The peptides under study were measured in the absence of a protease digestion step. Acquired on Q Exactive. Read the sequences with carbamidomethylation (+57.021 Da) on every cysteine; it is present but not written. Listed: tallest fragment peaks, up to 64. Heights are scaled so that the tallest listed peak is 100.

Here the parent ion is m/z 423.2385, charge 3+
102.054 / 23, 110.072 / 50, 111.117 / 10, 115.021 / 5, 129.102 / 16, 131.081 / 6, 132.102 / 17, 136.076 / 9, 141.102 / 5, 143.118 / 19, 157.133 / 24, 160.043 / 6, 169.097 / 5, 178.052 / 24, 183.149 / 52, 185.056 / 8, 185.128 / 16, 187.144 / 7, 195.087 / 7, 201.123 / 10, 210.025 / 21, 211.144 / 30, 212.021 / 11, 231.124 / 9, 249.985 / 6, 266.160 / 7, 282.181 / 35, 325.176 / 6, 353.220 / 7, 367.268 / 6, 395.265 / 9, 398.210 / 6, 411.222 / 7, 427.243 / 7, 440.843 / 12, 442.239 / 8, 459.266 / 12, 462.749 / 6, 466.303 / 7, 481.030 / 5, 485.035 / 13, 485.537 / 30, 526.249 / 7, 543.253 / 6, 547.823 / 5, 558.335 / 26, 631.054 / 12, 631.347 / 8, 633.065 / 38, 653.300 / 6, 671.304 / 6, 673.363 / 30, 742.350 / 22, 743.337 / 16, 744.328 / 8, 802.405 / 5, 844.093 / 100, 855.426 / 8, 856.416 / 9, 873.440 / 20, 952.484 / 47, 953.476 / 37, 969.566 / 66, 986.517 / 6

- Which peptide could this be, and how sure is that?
    LAPLAEDVRGNL (very strong)

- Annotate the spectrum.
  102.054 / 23 E immonium, 110.072 / 50 ?, 111.117 / 10 ?, 115.021 / 5 ?, 129.102 / 16 ?, 131.081 / 6 ?, 132.102 / 17 y1+, 136.076 / 9 ?, 141.102 / 5 ?, 143.118 / 19 ?, 157.133 / 24 a2+, 160.043 / 6 ?, 169.097 / 5 ?, 178.052 / 24 ?, 183.149 / 52 ?, 185.056 / 8 ?, 185.128 / 16 b2+, 187.144 / 7 ?, 195.087 / 7 ?, 201.123 / 10 ?, 210.025 / 21 ?, 211.144 / 30 ?, 212.021 / 11 ?, 231.124 / 9 ?, 249.985 / 6 ?, 266.160 / 7 ?, 282.181 / 35 b3+, 325.176 / 6 ?, 353.220 / 7 int APLA, 367.268 / 6 a4+, 395.265 / 9 b4+, 398.210 / 6 ?, 411.222 / 7 int PLAE, 427.243 / 7 int VRGN, 440.843 / 12 ?, 442.239 / 8 y4-NH3+, 459.266 / 12 y4+, 462.749 / 6 ?, 466.303 / 7 b5+, 481.030 / 5 ?, 485.035 / 13 ?, 485.537 / 30 ?, 526.249 / 7 int PLAED, 543.253 / 6 ?, 547.823 / 5 ?, 558.335 / 26 y5+, 631.054 / 12 ?, 631.347 / 8 ?, 633.065 / 38 ?, 653.300 / 6 ?, 671.304 / 6 ?, 673.363 / 30 y6+, 742.350 / 22 ?, 743.337 / 16 ?, 744.328 / 8 ?, 802.405 / 5 y7+, 844.093 / 100 ?, 855.426 / 8 y8-H2O+, 856.416 / 9 y8-NH3+, 873.440 / 20 y8+, 952.484 / 47 ?, 953.476 / 37 ?, 969.566 / 66 ?, 986.517 / 6 y9+

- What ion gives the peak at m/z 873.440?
  m/z 873.440 = y8+; the last 8 residues (AEDVRGNL), charge 1+.

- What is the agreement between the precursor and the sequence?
  Compared with the calculated m/z (423.2383), the error amounts to +0.4 ppm.